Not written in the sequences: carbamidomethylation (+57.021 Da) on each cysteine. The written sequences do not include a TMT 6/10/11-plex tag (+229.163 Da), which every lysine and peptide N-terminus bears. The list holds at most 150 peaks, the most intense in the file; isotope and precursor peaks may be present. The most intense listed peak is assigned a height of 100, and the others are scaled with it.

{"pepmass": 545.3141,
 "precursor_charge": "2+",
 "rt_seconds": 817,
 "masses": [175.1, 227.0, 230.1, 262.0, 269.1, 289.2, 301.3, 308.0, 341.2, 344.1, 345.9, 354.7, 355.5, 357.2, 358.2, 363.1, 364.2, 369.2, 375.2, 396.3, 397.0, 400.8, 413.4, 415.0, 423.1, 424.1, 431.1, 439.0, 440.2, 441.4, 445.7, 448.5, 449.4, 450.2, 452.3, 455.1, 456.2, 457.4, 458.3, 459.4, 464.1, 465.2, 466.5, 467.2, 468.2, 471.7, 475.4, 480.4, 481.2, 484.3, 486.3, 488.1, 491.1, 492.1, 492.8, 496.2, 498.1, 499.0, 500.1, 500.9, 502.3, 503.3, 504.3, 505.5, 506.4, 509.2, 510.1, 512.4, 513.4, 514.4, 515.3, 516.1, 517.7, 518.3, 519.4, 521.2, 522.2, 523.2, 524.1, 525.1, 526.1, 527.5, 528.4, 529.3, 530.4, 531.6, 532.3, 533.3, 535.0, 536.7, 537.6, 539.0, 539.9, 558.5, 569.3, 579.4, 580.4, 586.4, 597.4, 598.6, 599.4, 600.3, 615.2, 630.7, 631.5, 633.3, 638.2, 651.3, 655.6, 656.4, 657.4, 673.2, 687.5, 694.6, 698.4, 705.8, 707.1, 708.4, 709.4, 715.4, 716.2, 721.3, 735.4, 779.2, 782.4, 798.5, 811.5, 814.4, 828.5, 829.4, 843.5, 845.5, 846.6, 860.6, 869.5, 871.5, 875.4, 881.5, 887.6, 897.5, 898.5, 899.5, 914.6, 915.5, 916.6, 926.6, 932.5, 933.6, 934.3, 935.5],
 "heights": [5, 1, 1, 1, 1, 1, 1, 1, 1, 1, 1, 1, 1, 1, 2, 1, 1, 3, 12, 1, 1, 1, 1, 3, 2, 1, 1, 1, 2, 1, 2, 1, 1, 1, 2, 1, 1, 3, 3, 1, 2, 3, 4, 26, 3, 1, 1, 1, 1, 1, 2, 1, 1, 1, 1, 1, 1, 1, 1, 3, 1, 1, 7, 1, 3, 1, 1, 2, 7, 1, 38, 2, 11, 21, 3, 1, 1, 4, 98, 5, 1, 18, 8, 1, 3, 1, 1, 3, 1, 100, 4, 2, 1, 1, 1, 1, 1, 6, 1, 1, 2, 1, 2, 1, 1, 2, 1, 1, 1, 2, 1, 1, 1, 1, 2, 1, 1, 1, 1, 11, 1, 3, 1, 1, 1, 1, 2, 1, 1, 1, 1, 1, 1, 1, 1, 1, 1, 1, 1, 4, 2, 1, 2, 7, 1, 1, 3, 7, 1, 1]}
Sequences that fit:
1. AREELSR - secure, 98%
Molecular formula: C42[13C]4H81N14[15N]O15
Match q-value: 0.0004
Observed mass: 1088.614 Da
Ion assignments: y1 (175.1), y3 (375.2), y4 (504.3), y5 (633.3), b2 (457.4), b3 (586.4), b4 (715.4), b6 (915.5), y5-H2O (615.2), b5-NH3 (811.5), b6-H2O (897.5), precursor-H2O²⁺ (536.7), y4 iso1 (505.5), b4 iso1 (716.2), b6-H2O iso1 (898.5), b6 iso1 (916.6)

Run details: Sample species: Homo sapiens. Sample conditions: fraction: 5. Enzyme: trypsin. Acquisition details: instrument Orbitrap Fusion Lumos, fragmentation CID. Fragment tolerance: 0.5 m/z.